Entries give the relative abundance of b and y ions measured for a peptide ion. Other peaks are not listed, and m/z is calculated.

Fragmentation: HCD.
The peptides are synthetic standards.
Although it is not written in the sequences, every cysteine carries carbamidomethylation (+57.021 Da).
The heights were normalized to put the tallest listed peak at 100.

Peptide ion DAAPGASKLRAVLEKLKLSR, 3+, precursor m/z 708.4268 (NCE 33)
175.12|9 "y1"
187.07|42 "b2"
258.11|11 "b3"
262.15|2 "y2"
308.71|1 "y5^2"
372.76|3 "y6^2"
375.24|3 "y3"
437.28|1 "y7^2"
493.82|1 "y8^2"
503.33|5 "y4"
616.41|7 "y5"
690.39|2 "b14^2"
713.47|2 "y12^2"
744.51|4 "y6"
777.51|2 "y13^2"
821.03|11 "y14^2"
856.55|7 "y15^2"
873.55|3 "y7"
885.06|27 "y16^2"
933.59|100 "y17^2"
969.10|7 "y18^2"
986.64|1 "y8"
1156.74|1 "y10"

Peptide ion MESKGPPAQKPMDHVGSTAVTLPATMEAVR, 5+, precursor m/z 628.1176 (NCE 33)
175.12|26 "y1"
261.09|16 "b2"
274.19|5 "y2"
303.16|4 "y5^2"
345.22|19 "y3"
348.12|6 "b3"
437.73|100 "y8^2"
463.72|4 "b9^2"
474.27|43 "y4"
476.22|5 "b4"
494.27|4 "y9^2"
512.24|13 "b14^3"
527.77|9 "b10^2"
533.24|8 "b5"
545.27|3 "b15^3"
593.28|11 "b17^3"
605.31|40 "y5"
626.97|15 "b18^3"
630.29|3 "b6"
650.65|34 "b19^3"
683.67|9 "b20^3"
706.36|77 "y6"
717.35|22 "b21^3"
767.86|11 "b14^2"
777.39|48 "y7"
798.38|9 "b8"
817.39|5 "b15^2"
836.43|8 "y24^3"
874.45|96 "y8"
889.42|5 "b17^2"
926.44|13 "b9"
931.45|6 "b27^3"
975.46|22 "b19^2"
987.53|5 "y9"
1025.00|8 "b20^2"
1054.54|6 "b10"
1075.52|7 "b21^2"

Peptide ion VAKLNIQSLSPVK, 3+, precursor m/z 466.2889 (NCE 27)
147.11|9 "y1"
171.11|12 "b2"
215.64|1 "y4^2"
246.18|2 "y2"
263.67|1 "b5^2"
272.18|1 "y5^2"
299.21|2 "b3"
315.69|2 "y6^2"
320.21|8 "b6^2"
343.23|29 "y3"
379.72|2 "y7^2"
384.24|8 "b7^2"
412.29|3 "b4"
427.76|3 "b8^2"
430.27|30 "y4"
436.27|2 "y8^2"
526.33|33 "b5"
527.82|1 "b10^2"
543.35|16 "y5"
576.34|1 "b11^2"
613.88|30 "y11^2"
630.38|100 "y6"
639.42|22 "b6"
649.40|53 "y12^2"
758.44|19 "y7"
767.48|2 "b7"
854.51|3 "b8"
871.52|2 "y8"
967.59|1 "b9"
985.57|3 "y9"
1054.63|1 "b10"
1098.65|5 "y10"
1151.68|1 "b11"

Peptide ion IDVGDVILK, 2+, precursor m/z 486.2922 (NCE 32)
147.11|14 "y1"
229.12|82 "b2"
260.20|34 "y2"
328.19|9 "b3"
372.24|2 "y7^2"
373.28|26 "y3"
385.21|32 "b4"
472.35|23 "y4"
500.24|5 "b5"
587.38|8 "y5"
599.30|20 "b6"
644.40|74 "y6"
712.39|5 "b7"
743.47|94 "y7"
858.49|100 "y8"

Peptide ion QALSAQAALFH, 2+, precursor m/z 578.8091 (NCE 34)
156.08|100 "y1"
200.10|38 "b2"
303.15|58 "y2"
313.19|21 "b3"
343.68|2 "y6^2"
379.20|1 "y7^2"
400.22|4 "b4"
416.23|13 "y3"
471.26|7 "b5"
479.26|1 "y9^2"
487.27|19 "y4"
558.30|26 "y5"
670.35|4 "b7"
686.36|9 "y6"
741.39|1 "b8"
757.40|17 "y7"
844.43|26 "y8"
957.52|13 "y9"
1028.55|4 "y10"

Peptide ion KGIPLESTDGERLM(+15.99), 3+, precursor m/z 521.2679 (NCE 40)
166.05|34 "y1"
186.12|11 "b2"
279.14|11 "y2"
299.21|88 "b3"
311.15|2 "y5^2"
319.70|1 "b6^2"
396.26|73 "b4"
435.24|26 "y3"
509.34|87 "b5"
564.28|19 "y4"
564.28|19 "b11^2"
621.30|100 "y5"
632.30|2 "y11^2"
638.39|44 "b6"
642.33|2 "b12^2"
725.42|10 "b7"
736.33|62 "y6"
826.47|2 "b8"
837.38|14 "y7"
924.41|14 "y8"
1053.45|3 "y9"

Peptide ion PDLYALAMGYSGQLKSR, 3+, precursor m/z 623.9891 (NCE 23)
213.09|50 "b2"
262.15|2 "y2"
326.17|42 "b3"
469.76|8 "y8^2"
489.23|17 "b4"
498.27|23 "y9^2"
560.27|16 "b5"
563.79|36 "y10^2"
599.31|62 "y11^2"
655.85|61 "y12^2"
673.36|21 "b6"
688.41|9 "y6"
691.37|88 "y13^2"
744.39|16 "b7"
772.90|100 "y14^2"
775.44|14 "y7"
804.91|3 "b15^2"
829.44|97 "y15^2"
875.43|3 "b8"
886.95|57 "y16^2"
932.45|3 "b9"
938.51|7 "y8"
995.53|13 "y9"
1126.57|3 "y10"

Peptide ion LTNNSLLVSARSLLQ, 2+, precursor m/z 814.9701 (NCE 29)
147.08|28 "y1"
215.14|8 "b2"
260.16|22 "y2"
329.18|4 "b3"
373.24|1 "y3"
443.22|8 "b4"
460.28|1 "y4"
530.26|16 "b5"
585.34|1 "b11^2"
616.38|12 "y5"
628.85|6 "b12^2"
643.34|10 "b6"
685.39|3 "b13^2"
687.41|19 "y6"
707.90|1 "y13^2"
741.94|3 "b14^2"
756.43|7 "b7"
758.43|1 "y14^2"
774.45|100 "y7"
855.49|5 "b8"
873.52|90 "y8"
942.53|1 "b9"
986.60|86 "y9"
1099.68|35 "y10"
1169.66|5 "b11"
1186.72|22 "y11"
1256.70|3 "b12"
1300.76|12 "y12"
1369.78|15 "b13"
1414.80|8 "y13"
1482.86|11 "b14"
1515.85|1 "y14"

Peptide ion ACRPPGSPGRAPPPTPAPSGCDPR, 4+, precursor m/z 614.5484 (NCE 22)
175.12|1 "y1"
232.08|1 "b2"
272.17|49 "y2"
363.67|3 "b7^2"
369.85|1 "b11^3"
394.67|58 "y7^2"
402.20|15 "b12^3"
434.56|8 "b13^3"
466.91|1 "b14^3"
478.72|47 "y9^2"
500.59|18 "b15^3"
532.94|1 "b16^3"
547.23|1 "y4"
554.28|5 "b11^2"
556.62|12 "b17^3"
577.29|1 "y17^3"
588.97|2 "b18^3"
602.80|3 "b12^2"
604.25|4 "y5"
606.30|2 "y18^3"
639.30|1 "b6"
651.33|1 "b13^2"
691.28|4 "y6"
726.34|2 "b7"
742.04|3 "y22^3"
750.38|100 "b15^2"
788.34|57 "y7"
798.91|1 "b16^2"
834.43|51 "b17^2"
859.37|4 "y8"
865.43|1 "y17^2"
956.43|11 "y9"
1057.47|1 "y10"

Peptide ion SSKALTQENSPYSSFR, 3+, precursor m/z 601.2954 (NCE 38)
175.07|5 "b2"
175.12|44 "y1"
303.17|6 "b3"
374.20|19 "b4"
378.69|22 "y6^2"
409.22|15 "y3"
487.29|21 "b5"
496.25|45 "y4"
588.34|6 "b6"
659.31|53 "y5"
716.39|8 "b7"
756.37|100 "y6"
845.44|8 "b8"
957.44|19 "y8"
1086.49|9 "y9"

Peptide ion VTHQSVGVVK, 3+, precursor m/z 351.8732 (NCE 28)
147.11|100 "y1"
173.13|7 "y3^2"
246.18|73 "y2"
277.14|6 "b5^2"
338.18|11 "b3"
345.25|9 "y3"
402.27|96 "y4"
427.25|62 "y8^2"
466.24|17 "b4"
477.77|59 "y9^2"
501.34|11 "y5"
553.27|34 "b5"
588.37|29 "y6"
709.36|28 "b7"
716.43|47 "y7"
808.43|10 "b8"

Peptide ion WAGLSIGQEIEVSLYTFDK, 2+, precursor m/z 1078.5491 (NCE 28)
147.11|7 "y1"
258.12|12 "b2"
315.15|39 "b3"
409.21|23 "y3"
428.23|27 "b4"
510.26|41 "y4"
515.26|32 "b5"
628.35|32 "b6"
673.32|32 "y5"
786.40|7 "y6"
873.44|58 "y7"
921.48|13 "y16^2"
949.99|47 "y17^2"
972.50|29 "y8"
985.51|12 "y18^2"
1101.55|34 "y9"
1184.59|9 "b11"
1214.63|39 "y10"
1343.67|26 "y11"
1471.73|13 "y12"
1528.75|100 "y13"

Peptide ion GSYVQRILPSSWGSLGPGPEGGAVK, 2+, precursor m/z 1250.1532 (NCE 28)
147.11|5 "y1"
246.18|5 "y2"
317.22|5 "y3"
374.24|8 "y4"
431.26|33 "y5"
657.36|17 "y7"
691.35|11 "b6"
714.38|7 "y8"
804.44|16 "b7"
811.43|37 "y9"
868.45|58 "y10"
917.52|100 "b8"
981.54|9 "y11"
1047.06|3 "y21^2"
1068.57|7 "y12"
1101.61|7 "b10"
1125.59|19 "y13"
1127.57|14 "b23^2"
1177.10|17 "b24^2"
1188.64|7 "b11"
1311.67|5 "y14"
1374.72|16 "b12"
1398.70|5 "y15"
1431.74|6 "b13"
1518.77|9 "b14"
1582.79|44 "y17"
1631.85|30 "b15"
1688.88|27 "b16"
1695.87|6 "y18"

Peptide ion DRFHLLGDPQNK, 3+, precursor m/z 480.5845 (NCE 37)
131.08|1 "y2^2"
147.11|6 "y1"
243.64|1 "y4^2"
261.16|22 "y2"
272.14|9 "b2"
278.63|26 "b4^2"
335.18|13 "b5^2"
389.21|3 "y3"
391.72|4 "b6^2"
419.20|8 "b3"
420.23|5 "b7^2"
477.74|26 "b8^2"
486.27|52 "y4"
526.27|1 "b9^2"
556.26|100 "b4"
601.29|2 "y5"
658.32|8 "y6"
669.35|17 "b5"
771.40|5 "y7"
782.43|2 "b6"
839.45|3 "b7"
884.48|1 "y8"
954.48|13 "b8"
1051.53|1 "b9"